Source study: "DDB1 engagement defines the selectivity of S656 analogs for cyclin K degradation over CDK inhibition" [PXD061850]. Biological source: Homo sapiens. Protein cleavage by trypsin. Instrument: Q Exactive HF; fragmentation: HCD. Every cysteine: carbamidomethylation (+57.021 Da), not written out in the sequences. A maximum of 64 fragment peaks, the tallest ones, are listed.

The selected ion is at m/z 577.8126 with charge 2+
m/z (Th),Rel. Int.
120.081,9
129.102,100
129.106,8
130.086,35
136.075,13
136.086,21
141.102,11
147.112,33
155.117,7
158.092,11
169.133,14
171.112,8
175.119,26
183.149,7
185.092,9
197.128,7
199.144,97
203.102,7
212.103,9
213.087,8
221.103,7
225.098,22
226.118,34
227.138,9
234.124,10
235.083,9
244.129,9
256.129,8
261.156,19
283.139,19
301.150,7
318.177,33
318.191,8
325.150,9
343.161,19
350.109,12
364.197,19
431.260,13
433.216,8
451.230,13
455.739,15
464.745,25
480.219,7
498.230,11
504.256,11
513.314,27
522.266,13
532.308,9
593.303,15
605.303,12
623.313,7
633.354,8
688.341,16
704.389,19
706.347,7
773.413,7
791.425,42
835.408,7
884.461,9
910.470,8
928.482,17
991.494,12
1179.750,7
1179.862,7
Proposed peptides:
1) (+26)-SLHSATTIGNK	high
Backbone bonds with an ion: 9 of 10
Neutral mass: 1153.611 Da
Order not shown by the fragments: S1-L2
Annotation: y1-H2O at 129.102 | a2 at 199.144 | y8 at 791.425 | y1-NH3 at 130.086 | y1 at 147.112 | y3 at 318.177 | y9^2+ at 464.745 | int. HS at 225.098 | y7 at 704.389 | b3 at 364.197 | y2 at 261.156 | y9 at 928.482 | y9-H2O^2+ at 455.739 | b5 at 522.266 | y4 at 431.260 | b4 at 451.230 | b6-H2O at 605.303 | b5-H2O at 504.256 | y2-NH3 at 244.129 | y5 at 532.308 | int. TT-H2O at 185.092 | b2 at 227.138 | b4-H2O at 433.216 | int. IG at 171.112 | y6 at 633.354 | y9-H2O at 910.470 | int. TT at 203.102 | b7-H2O at 706.347 | y8-H2O at 773.413 | b6 at 623.313 | y3-NH3 at 301.150